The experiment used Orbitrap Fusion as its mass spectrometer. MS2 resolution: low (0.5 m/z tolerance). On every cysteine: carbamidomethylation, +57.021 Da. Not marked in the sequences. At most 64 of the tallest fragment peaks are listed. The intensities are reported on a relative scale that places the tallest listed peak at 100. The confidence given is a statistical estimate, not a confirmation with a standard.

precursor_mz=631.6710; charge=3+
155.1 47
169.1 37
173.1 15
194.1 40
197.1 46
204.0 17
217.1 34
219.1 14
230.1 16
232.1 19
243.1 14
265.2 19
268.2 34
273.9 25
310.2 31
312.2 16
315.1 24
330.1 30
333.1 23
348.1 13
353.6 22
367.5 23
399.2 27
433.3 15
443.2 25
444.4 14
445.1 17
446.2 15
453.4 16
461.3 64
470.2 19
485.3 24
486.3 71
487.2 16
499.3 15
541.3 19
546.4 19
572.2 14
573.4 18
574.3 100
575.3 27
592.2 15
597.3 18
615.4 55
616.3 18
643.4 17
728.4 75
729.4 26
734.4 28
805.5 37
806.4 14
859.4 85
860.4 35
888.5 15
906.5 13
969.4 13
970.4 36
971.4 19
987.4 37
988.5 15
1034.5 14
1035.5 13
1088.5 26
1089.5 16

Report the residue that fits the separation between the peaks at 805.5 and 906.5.
The gap equals 101.0 and corresponds to threonine (T), which has a residue mass of 101.0.

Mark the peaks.
155.1: y1 +K[Label:13C(6)15N(2)]
268.2: y2 +I
399.2: y3 +M
486.3: y4 +S
615.4: y5 +E
728.4: y6 +L
859.4: y7 +M
987.4: y8 +Q
1088.5: y9 +T
265.2: b3 +AGK[Label:13C(6)15N(2)]
461.3: b5 +PV
574.3: b6 +I
734.4: b7 +C
805.5: b8 +A
906.5: b9 +T
1034.5: b10 +Q
969.4: y8-H2O
485.3: y8-H2O²⁺
443.2: b5-H2O
888.5: b9-H2O
433.3: a5
546.4: a6
487.2: y4+i
575.3: b6+i
616.3: y5+i
729.4: y6+i
806.4: b8+i
860.4: y7+i
988.5: y8+i
1089.5: y9+i

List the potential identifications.
AGK[Label:13C(6)15N(2)]PVICATQMLESMIK[Label:13C(6)15N(2)] (prob. 99%)

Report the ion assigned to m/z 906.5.
That's b9 at m/z 906.5, in other words the first 9 residues (AGKPVICAT), charge 1+.

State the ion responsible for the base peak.
Identity of m/z 574.3: b6 - the first 6 residues (AGKPVI), charge 1+.

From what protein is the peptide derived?
Pyruvate kinase PKM (PKM, P14618), residues 320 to 336.